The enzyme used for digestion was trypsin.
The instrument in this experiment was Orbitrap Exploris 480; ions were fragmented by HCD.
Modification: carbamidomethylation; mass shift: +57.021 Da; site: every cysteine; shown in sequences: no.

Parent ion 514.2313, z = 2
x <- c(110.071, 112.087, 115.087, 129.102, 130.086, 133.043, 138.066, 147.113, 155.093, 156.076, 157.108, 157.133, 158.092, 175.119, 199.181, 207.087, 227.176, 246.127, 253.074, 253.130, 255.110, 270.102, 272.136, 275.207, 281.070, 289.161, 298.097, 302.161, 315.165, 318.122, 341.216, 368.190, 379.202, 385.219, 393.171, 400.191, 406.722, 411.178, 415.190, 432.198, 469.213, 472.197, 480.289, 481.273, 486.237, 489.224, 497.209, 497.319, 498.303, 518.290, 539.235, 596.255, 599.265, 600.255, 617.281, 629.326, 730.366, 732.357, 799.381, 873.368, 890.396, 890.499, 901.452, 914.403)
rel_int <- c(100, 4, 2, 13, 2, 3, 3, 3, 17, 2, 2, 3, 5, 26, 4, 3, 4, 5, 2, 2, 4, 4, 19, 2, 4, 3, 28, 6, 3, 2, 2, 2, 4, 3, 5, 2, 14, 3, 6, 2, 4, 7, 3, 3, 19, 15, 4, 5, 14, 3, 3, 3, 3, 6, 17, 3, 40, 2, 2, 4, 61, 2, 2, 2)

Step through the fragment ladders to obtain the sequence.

The 2+ precursor at m/z 514.2313 corresponds to a neutral mass of 1026.448 Da.

y series, C-terminal residue first, counted from water plus a proton (19.018):
y1 175.119: +156.101 = R
y3 432.198: +257.079 = possibly C(+57.02) + P
y4 489.224: +57.026 = G
y5 617.281: +128.057 = Q
y6 730.366: +113.085 = L/I
y7 890.396: +160.030 = C(+57.02)
Subtract the last y ion from the whole peptide (MH+): 137.06 = H

Reading from the N-terminal end, the b series starts at a proton (1.007):
b2 298.097: +297.090 = possibly C(+57.02) + H
b3 411.178: +113.081 = L/I
b4 539.235: +128.057 = Q
b5 596.255: +57.020 = G
Beyond the last b ion, up to the whole peptide (MH+, less water): 413.19 = a gap (residues unknown)

What the steps support is HCLQG(257.079 Da)R; they leave the rest open. I and L are not distinguished.

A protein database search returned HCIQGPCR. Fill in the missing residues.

257.079 = PC[+57.0215] (calculated 257.083)
Calculated mass 1026.449 Da; observed 1026.448 Da.

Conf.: 99%
What each peak is: 110.071 = H immonium; 112.087 = R-NH3 immonium; 133.043 = C(cam) immonium; 157.108 = y1-H2O; 158.092 = y1-NH3; 175.119 = y1; 270.102 = a2; 298.097 = b2; 318.122 = y2-NH3; 393.171 = b3-H2O; 411.178 = b3; 432.198 = y3; 472.197 = y4-NH3; 489.224 = y4; 539.235 = b4; 596.255 = b5; 600.255 = y5-NH3; 617.281 = y5; 730.366 = y6; 873.368 = y7-NH3; 890.396 = y7